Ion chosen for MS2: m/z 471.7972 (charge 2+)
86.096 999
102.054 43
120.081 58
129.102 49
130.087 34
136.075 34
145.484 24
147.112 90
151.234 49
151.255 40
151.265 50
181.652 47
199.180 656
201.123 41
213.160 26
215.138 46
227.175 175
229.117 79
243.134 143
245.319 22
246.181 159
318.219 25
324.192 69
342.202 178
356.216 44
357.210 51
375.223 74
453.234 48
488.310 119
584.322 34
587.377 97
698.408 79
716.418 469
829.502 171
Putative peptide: LLEVLEVK
Match probability: 99%
Modifications: none; Precursor error: +0.1 ppm; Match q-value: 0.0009
Peak labels: 86.096: imm L/I | 199.180: a(2) | 716.418: y(6) | 342.202: int LEV | 227.175: b(2) | 829.502: y(7) | 246.181: y(2) | 243.134: int LE | 488.310: y(4) | 587.377: y(5) | 147.112: y(1) | 229.117: int EV | 698.408: y(6)-H2O | 375.223: y(3) | 324.192: int LEV-H2O | 357.210: y(3)-H2O | 129.102: y(1)-H2O | 215.138: int LE-CO | 356.216: b(3) | 102.054: imm E | 201.123: int EV-CO | 130.087: y(1)-NH3 | 213.160: int VL

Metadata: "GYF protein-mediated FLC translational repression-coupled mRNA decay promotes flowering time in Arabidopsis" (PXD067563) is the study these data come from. The biological material was derived from Arabidopsis thaliana. Conditions of this sample: material: seedlings; time: 1 week old; genotype: gyf-1 complemented with pGYF1-GYF1-GFP; treatment: GFP-Trap pull-down; extract: GFP-Trap immunoprecipitate, on-bead digest. The proteins underwent trypsin digestion. Peptides were fragmented with HCD and the spectra were recorded on Orbitrap Eclipse.